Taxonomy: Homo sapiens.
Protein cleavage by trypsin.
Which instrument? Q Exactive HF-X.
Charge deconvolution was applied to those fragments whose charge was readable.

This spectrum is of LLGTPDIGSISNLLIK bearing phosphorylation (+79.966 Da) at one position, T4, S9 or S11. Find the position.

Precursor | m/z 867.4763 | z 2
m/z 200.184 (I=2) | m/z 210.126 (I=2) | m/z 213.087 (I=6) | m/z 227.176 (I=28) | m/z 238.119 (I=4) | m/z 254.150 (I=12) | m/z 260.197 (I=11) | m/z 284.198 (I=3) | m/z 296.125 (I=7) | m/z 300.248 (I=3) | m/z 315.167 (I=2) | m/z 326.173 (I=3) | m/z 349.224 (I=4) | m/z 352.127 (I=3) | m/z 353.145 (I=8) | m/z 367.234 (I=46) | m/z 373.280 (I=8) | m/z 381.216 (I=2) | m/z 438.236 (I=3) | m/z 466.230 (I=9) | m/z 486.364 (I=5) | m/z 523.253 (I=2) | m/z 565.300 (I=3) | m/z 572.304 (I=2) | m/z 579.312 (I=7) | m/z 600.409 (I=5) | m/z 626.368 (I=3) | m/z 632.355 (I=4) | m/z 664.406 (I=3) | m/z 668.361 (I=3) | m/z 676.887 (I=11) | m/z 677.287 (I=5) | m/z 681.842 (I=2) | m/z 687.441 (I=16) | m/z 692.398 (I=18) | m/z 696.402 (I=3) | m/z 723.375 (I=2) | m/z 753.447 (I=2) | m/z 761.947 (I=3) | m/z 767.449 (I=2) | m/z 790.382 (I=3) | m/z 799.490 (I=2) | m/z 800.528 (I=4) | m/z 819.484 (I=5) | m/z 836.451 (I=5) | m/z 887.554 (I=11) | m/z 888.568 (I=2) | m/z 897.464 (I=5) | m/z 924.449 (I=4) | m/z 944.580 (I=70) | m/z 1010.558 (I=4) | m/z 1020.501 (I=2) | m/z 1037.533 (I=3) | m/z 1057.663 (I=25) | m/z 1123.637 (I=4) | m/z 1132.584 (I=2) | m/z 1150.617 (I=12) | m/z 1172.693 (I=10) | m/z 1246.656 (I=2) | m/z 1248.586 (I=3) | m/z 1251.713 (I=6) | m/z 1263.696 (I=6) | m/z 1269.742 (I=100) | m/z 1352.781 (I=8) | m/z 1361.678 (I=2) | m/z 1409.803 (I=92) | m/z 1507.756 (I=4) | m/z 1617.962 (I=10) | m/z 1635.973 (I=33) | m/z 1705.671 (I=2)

The site of modification is T4; the peptide is LLGT(+79.97)PDIGSISNLLIK. Ion evidence (y9 at 944.580, y10 at 1057.663 and y12 at 1269.742) fits T4, not S9. A modification at T4 accounts for y9 at 944.580, y10 at 1057.663 and y12 at 1269.742, whereas one at S11 does not.

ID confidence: near certain
Assigned peaks:
260.20 → y2
373.28 → y3
486.36 → y4
600.41 → y5
687.44 → y6
800.53 → y7
887.55 → y8
944.58 → y9
1057.66 → y10
1172.69 → y11
1269.74 → y12
1507.76 → y14
227.18 → b2
284.20 → b3
677.29 → b6
790.38 → b7
1248.59 → b12
1361.68 → b13
1251.71 → y12-18
626.37 → y12-18^2
1352.78 → y13-98
676.89 → y13-98^2
1409.80 → y14-98
761.95 → y15-98^2
367.23 → b4-98
579.31 → b6-98
692.40 → b7-98
836.45 → b9-98
1150.62 → b12-98
1263.70 → b13-98
213.09 → PD internal
315.17 → ISN internal
326.17 → PDI internal
352.13 → LGT(+79.97) internal